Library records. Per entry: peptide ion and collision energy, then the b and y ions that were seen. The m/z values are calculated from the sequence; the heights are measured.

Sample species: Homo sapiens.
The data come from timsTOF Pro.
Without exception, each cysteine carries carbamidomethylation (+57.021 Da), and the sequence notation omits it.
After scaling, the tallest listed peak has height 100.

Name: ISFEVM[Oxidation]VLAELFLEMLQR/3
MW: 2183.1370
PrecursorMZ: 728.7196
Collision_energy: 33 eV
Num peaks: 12
395.218 88 y6(2+)
477.234 100 b4
547.302 66 y4
576.303 55 b5
676.345 51 y5
723.338 44 b6
789.429 66 y6
822.407 39 b7
935.491 53 b8
936.497 8 y7
1006.528 25 b9
1049.581 39 y8

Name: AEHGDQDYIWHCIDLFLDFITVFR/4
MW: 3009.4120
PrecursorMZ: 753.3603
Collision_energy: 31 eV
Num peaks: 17
322.187 56 y2
421.256 69 y3
510.194 38 b5
522.303 35 y4
635.388 75 y5
638.253 37 b6
756.802 77 b12(2+)
782.456 36 y6
870.857 100 b14(2+)
897.483 13 y7
898.464 91 y14(2+)
927.399 41 b15(2+)
1000.933 27 b16(2+)
1010.567 69 y8
1029.427 42 b9
1114.989 47 b18(2+)
1188.523 37 b19(2+)

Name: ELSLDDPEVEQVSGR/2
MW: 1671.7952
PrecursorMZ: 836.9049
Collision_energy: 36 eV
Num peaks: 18
243.134 100 b2
319.172 70 y3
330.166 11 b3
418.241 52 y4
443.250 64 b4
546.299 28 y5
558.277 59 b5
673.304 40 b6
675.342 13 y6
774.410 18 y7
899.399 32 b8
903.453 32 y8
998.468 21 b9
1000.506 53 y9
1115.533 41 y10
1230.560 28 y11
1343.644 22 y12
1430.676 14 y13

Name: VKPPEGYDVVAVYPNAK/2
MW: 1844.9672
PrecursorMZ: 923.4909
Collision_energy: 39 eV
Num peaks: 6
429.246 100 y4
592.309 63 y5
691.377 40 y6
861.483 21 y8
960.551 61 y9
1254.673 45 b12

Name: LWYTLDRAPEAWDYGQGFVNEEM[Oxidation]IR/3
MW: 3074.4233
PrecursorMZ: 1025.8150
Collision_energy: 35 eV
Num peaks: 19
288.203 92 y2
435.238 45 y3
564.281 60 y4
564.282 72 b4
648.306 62 y11(2+)
677.366 57 b5
693.324 22 y5
751.875 93 b12(2+)
807.367 50 y6
809.388 94 b13(2+)
890.920 86 b14(2+)
906.435 23 y7
983.460 100 b16(2+)
1028.957 65 y17(2+)
1053.503 7 y8
1110.525 69 y9
1135.039 30 b19(2+)
1238.583 62 y10
1295.605 73 y11

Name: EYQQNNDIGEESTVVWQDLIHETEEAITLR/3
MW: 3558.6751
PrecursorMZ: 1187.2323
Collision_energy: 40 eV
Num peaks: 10
421.172 72 b3
549.230 39 b4
599.807 77 y10(2+)
892.343 65 b7
927.473 100 y15(2+)
977.007 74 y16(2+)
1005.427 40 b8
1185.103 43 y20(2+)
1250.075 34 b21(2+)
1278.135 71 y22(2+)